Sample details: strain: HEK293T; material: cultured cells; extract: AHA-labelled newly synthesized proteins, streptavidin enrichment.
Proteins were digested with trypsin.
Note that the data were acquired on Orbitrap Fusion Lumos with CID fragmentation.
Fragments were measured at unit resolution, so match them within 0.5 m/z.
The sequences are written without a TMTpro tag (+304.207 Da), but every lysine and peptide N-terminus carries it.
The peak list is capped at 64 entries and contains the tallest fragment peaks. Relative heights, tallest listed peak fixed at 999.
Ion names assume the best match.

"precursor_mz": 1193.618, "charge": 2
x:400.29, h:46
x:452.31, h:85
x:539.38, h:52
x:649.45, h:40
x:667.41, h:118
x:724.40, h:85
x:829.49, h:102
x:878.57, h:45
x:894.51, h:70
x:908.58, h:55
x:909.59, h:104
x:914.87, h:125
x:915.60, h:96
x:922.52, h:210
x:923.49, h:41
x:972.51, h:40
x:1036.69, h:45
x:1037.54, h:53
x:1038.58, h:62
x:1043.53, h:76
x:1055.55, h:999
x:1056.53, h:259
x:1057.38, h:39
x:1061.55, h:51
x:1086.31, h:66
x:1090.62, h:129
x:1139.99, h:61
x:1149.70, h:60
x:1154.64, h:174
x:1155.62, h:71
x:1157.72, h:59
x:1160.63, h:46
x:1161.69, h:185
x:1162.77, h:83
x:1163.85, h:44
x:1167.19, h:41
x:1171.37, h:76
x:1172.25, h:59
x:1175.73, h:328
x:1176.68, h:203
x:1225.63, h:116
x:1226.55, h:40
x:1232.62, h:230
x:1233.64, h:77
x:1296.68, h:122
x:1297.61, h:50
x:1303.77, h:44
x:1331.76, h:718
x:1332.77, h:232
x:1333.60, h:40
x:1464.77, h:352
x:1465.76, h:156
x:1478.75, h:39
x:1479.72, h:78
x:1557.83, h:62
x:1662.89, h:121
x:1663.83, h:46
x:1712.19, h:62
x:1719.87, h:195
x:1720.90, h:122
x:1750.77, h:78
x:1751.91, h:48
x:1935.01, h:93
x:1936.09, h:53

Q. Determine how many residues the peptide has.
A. A total of 22 residues.

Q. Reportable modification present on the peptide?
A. No, there is none to report.

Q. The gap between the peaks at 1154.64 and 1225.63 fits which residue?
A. It works out to 70.99, which fits alanine (A) (residue mass 71.04).

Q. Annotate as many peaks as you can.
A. y4 = 400.29, y9 = 829.49, y11 +PE = 1055.55, y12 +V = 1154.64, y13 +A = 1225.63, y14 +A = 1296.68, y16 +PA = 1464.77, y18 +PT = 1662.89, y19 +G = 1719.87, y21 +SQ = 1935.01, b1 +F = 452.31, b2 +S = 539.38, b3 +Q = 667.41, b4 +G = 724.40, b6 +PT = 922.52, b8 +PA = 1090.62, b9 +A = 1161.69, b10 +A = 1232.62, b11 +V = 1331.76, b13 +PE = 1557.83, y11-H2O = 1037.54, y11-NH3 = 1038.58, y20-H2O(2+) = 915.60, b3-H2O = 649.45, a6 = 894.51, a11 = 1303.77, b6 13C = 923.49, y11 13C = 1056.53, y12 13C = 1155.62, b9 13C = 1162.77, y13 13C = 1226.55, b10 13C = 1233.64, y14 13C = 1297.61, b11 13C = 1332.77, y16 13C = 1465.76, y18 13C = 1663.83, y19 13C = 1720.90, y21 13C = 1936.09

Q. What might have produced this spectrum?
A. {"FSQGPTPAAAVPEGTAAEGAPR": "99%"}

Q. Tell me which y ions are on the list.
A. y4, y9, y11, y12, y13, y14, y16, y18, y19 and y21.